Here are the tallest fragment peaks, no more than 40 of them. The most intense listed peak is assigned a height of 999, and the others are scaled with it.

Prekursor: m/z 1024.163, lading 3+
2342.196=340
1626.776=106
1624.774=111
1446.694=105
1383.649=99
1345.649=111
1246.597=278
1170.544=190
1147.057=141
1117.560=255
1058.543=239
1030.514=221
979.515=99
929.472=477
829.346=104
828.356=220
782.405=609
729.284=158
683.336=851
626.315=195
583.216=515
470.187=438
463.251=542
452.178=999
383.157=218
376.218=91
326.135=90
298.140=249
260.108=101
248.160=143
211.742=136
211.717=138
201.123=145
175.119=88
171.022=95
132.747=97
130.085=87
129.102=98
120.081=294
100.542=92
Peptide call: [Gln->pyro-Glu]-QDVGSMQVQGGALRDVTVESTFVGYSQTK
Posterior probability: 99%
PTMs: cyclisation to pyroglutamate on the N-terminus | Elemental formula: C131H208N36O47S | Matched intensity: 83% | Cleavages seen: 17 of 28 | Protein's organism: Bacillus subtilis | Residues whose order the peaks leave open: Q1-V3, M6-Q7, Q9-V16, T28-K29
What each peak is: [(248.160, "y(2)+"), (376.218, "y(3)+"), (463.251, "y(4)+"), (626.315, "y(5)+"), (683.336, "y(6)+"), (782.405, "y(7)+"), (929.472, "y(8)+"), (1030.514, "y(9)+"), (1117.560, "y(10)+"), (1246.597, "y(11)+"), (1345.649, "y(12)+"), (1446.694, "y(13)+"), (2342.196, "y(22)+"), (326.135, "b(3)+"), (383.157, "b(4)+"), (470.187, "b(5)+"), (729.284, "b(7)+"), (828.356, "b(8)+"), (1624.774, "b(16)+"), (129.102, "y(1)-H2O+"), (130.085, "y(1)-NH3+"), (452.178, "b(5)-H2O+"), (583.216, "b(6)-H2O+"), (298.140, "a(3)+"), (201.123, "internal VT"), (260.108, "internal MQ"), (120.081, "immonium F")]

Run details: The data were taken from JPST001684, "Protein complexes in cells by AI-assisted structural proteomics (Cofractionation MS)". Sample: Bacillus subtilis subsp. subtilis str. 168. The sample: strain: 168. The proteins underwent trypsin digestion. The data come from Q Exactive.